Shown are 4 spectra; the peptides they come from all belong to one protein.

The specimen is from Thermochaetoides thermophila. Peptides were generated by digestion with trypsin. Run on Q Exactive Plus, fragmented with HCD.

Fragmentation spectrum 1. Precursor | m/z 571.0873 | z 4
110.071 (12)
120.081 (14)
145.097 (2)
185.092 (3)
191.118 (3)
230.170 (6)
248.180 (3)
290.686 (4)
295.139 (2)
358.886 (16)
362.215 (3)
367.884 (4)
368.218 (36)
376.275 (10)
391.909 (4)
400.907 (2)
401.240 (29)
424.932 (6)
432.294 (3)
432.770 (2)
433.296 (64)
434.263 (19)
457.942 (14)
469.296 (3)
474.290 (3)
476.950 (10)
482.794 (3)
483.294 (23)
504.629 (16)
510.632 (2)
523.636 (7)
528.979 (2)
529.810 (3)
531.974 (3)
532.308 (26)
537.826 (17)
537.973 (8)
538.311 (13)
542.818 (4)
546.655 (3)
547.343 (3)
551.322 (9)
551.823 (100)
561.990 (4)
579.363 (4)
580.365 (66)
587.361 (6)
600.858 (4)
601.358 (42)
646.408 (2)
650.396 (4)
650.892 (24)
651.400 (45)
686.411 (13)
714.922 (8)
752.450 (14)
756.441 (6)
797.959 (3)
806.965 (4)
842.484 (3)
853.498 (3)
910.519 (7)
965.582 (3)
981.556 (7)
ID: [TMT6plex]-K[TMT6plex]GGYTHVVAGTTAFGK[TMT6plex] - 99%
Fragment assignments:
551.823 b6++
580.365 y3
433.296 y2
651.400 y4
601.358 b7++
368.218 b6+++
401.240 b7+++
650.892 b8++
483.294 b5++
434.263 b8+++
120.081 immonium F
752.450 y5
457.942 b9+++
686.411 b9++
110.071 immonium H
476.950 b10+++
376.275 y1
714.922 b10++
981.556 y8
910.519 y7
230.170 tag ion
756.441 b11-H2O++
290.686 y3++
542.818 b6-H2O++
806.965 b12-H2O++
474.290 b5-H2O++
965.582 b5
853.498 y6
842.484 b13-H2O++
432.770 b4++
510.632 b11+++

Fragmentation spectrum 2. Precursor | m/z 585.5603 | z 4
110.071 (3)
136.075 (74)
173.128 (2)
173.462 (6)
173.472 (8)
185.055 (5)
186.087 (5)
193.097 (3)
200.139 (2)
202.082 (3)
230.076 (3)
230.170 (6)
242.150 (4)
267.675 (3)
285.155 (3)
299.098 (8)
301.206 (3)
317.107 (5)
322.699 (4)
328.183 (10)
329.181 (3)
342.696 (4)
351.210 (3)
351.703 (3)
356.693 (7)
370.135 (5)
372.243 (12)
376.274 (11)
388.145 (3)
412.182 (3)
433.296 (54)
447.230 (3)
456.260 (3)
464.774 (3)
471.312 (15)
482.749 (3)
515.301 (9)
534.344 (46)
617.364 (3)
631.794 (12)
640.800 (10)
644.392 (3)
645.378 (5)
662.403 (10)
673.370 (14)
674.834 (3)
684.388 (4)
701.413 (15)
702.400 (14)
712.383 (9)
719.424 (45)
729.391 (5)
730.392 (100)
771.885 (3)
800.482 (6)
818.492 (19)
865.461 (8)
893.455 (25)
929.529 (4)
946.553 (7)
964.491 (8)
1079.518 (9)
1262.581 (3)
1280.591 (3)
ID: [TMT6plex]-AAVDSGYADNSLQVGQTGK[TMT6plex] - 99%
Fragment assignments:
730.392 b6
136.075 immonium Y
433.296 y2
534.344 y3
719.424 y5
893.455 b7
818.492 y6
471.312 b3
701.413 y5-H2O
702.400 y5-NH3
673.370 b5
372.243 b2
376.274 y1
662.403 y4
712.383 b6-H2O
1079.518 b9
964.491 b8
865.461 a7
299.098 int(DNS-H2O)
946.553 y7
800.482 y6-H2O
230.170 tag ion
645.378 y4-NH3
186.087 int(GQ)
317.107 int(DNS)
929.529 y7-NH3
322.699 y4-H2O++
242.150 int(LQ)
202.082 int(NS)
464.774 y7-H2O++
301.206 b1
1262.581 b11-H2O
329.181 int(SLQ)
267.675 y3++
351.210 y5-H2O++
1280.591 b11
230.076 int(DN)
644.392 y4-H2O
285.155 int(QVG)
351.703 y5-NH3++
388.145 int(ADNS)

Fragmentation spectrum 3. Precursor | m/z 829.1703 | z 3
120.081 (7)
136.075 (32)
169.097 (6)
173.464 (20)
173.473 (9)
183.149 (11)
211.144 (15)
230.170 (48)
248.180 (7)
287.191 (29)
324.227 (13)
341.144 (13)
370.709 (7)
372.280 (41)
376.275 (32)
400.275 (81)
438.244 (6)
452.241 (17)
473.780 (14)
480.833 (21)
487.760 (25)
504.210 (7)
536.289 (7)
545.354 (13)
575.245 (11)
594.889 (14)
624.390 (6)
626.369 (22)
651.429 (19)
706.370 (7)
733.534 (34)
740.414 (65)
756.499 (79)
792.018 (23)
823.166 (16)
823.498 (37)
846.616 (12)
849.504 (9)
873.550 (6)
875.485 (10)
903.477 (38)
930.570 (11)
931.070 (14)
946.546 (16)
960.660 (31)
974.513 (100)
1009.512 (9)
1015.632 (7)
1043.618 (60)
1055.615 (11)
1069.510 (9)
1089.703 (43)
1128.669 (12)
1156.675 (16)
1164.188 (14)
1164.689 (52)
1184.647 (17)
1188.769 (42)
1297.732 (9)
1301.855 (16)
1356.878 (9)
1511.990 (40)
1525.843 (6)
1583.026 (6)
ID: [TMT6plex]-GLPENYAPLLVENIK[TMT6plex]K[TMT6plex] - 99%
Fragment assignments:
974.513 b7
400.275 b2
756.499 y9++
740.414 b5
1043.618 y14++
230.170 tag ion
1089.703 y5
1188.769 y6
372.280 a2
1511.990 y9
903.477 b6
823.498 parent-NH3+++
733.534 y2
136.075 immonium Y
376.275 y1
960.660 y4
287.191 b1
792.018 y10++
626.369 b4
480.833 y4++
651.429 y7++
1184.647 b9
1301.855 y7
823.166 parent-H2O+++
211.144 int(LP)
594.889 y6++
931.070 y12++ iso1
324.227 int(PLL)
341.144 int(PEN)
545.354 y5++
846.616 y3
1055.615 b15++
930.570 y12++
575.245 int(PENYA)
183.149 int(LP-CO)
875.485 a6
1297.732 b10
504.210 int(PENY)
873.550 y11++
169.097 int(AP)
1525.843 b12
1583.026 y10

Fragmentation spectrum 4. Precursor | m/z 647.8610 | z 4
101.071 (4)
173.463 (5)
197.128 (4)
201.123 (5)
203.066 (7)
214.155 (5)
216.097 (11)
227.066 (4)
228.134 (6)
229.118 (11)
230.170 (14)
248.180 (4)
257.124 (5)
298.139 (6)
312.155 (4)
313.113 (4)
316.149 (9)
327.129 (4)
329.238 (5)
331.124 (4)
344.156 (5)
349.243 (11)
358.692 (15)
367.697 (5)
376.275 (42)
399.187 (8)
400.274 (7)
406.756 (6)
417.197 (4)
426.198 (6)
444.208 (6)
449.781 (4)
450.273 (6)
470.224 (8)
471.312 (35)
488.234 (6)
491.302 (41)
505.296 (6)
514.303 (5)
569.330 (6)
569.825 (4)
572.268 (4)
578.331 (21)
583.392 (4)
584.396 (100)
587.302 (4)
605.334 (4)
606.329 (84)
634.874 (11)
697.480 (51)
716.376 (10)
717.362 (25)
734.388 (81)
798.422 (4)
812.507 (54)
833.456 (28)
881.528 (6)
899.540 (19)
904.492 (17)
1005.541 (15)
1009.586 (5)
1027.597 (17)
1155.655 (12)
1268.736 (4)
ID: [TMT6plex]-VAALLDSQQISDITAVQDDK[TMT6plex] - 99%
Fragment assignments:
584.396 b4
606.329 y3
734.388 y4
812.507 b6
697.480 b5
376.275 y1
491.302 y2
471.312 b3
833.456 y5
717.362 y4-NH3
899.540 b7
904.492 y6
1027.597 b8
358.692 y4-H2O++
1005.541 y7
230.170 tag ion
1155.655 b9
229.118 int(LD)
216.097 int(SQ)
716.376 y4-H2O
316.149 int(LDS)
400.274 b2
203.066 int(DS)
444.208 int(LDSQ)
228.134 int(VQ)
298.139 int(LDS-H2O)
881.528 b7-H2O
367.697 y4++
329.238 b1
1009.586 b8-H2O
201.123 int(IS)
344.156 int(SQQ)
257.124 int(QQ)
417.197 int(SDIT)
331.124 int(DSQ)
101.071 immonium Q
1268.736 b10
313.113 int(DSQ-H2O)

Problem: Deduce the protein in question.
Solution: Probable electron transfer flavoprotein subunit alpha (CTHT_0034170, G0S648, Chaetomium thermophilum).

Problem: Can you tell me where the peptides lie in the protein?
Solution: GLPENYAPLLVENIKK (104-119), KGGYTHVVAGTTAFGK (119-134), VAALLDSQQISDITAVQDDK (140-159), AAVDSGYADNSLQVGQTGK (268-286).

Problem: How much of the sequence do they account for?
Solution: covered=70; length=353 residues; coverage=20%